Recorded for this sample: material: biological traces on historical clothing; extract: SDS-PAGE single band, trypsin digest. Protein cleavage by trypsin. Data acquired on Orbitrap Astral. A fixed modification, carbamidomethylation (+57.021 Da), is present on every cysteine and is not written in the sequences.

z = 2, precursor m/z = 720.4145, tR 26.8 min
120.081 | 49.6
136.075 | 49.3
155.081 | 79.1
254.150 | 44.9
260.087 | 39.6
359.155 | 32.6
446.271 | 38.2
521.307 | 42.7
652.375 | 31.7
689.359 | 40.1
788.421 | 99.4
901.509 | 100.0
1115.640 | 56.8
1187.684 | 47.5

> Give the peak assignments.
m/z 155.081: b2
m/z 254.150: b3
m/z 446.271: y4
m/z 521.307: b6-H2O
m/z 689.359: y6
m/z 788.421: y7
m/z 901.509: y8
m/z 1115.640: y10

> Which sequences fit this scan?
GPVATILVQDGTLR, secure

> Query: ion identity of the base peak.
The peak at m/z 901.509 is assigned to y8, which represents the last 8 residues (LVQDGTLR), charge 1+.

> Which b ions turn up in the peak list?
b2 and b3.